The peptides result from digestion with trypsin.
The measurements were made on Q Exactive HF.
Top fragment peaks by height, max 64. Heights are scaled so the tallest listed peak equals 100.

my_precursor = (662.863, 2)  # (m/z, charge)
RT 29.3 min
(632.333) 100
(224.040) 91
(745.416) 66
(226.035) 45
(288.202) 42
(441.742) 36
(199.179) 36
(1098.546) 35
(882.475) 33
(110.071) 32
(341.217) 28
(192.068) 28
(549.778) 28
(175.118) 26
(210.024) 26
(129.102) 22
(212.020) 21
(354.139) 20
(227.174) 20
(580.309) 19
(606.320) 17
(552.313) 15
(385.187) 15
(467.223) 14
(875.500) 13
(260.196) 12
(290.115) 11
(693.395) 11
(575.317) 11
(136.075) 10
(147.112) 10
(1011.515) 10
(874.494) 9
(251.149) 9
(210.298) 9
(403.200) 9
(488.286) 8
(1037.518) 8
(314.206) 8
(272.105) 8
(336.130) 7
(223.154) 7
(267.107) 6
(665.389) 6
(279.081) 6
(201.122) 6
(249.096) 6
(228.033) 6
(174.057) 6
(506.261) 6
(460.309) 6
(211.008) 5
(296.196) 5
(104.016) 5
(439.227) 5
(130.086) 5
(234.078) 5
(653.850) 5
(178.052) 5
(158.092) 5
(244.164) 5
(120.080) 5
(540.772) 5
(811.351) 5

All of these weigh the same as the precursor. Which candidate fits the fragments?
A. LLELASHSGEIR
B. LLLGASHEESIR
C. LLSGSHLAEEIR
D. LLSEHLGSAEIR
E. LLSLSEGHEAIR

Answer: D (LLSEHLGSAEIR).

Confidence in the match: secure
Peak identities:
y1 175.118
y2 288.202
y4 488.286
y5 575.317
y6 632.333
y7 745.416
y8 882.475
y8 2+ 441.742
y9 1011.515
y9 2+ 506.261
y10 1098.546
y10 2+ 549.778
y11 2+ 606.320
b2 227.174
b3 314.206
b5 580.309
b6 693.395
b10 1037.518
y1-NH3 158.092
y10-H2O 2+ 540.772
b3-H2O 296.196
a2 199.179
a5 552.313
precursor-H2O 2+ 653.850
internal LS 201.122
internal HL-CO 223.154
internal EH-H2O 249.096
internal HL 251.149
internal EH 267.107
internal SEH-H2O 336.130
internal SEH 354.139
internal LSEH 467.223
H immonium 110.071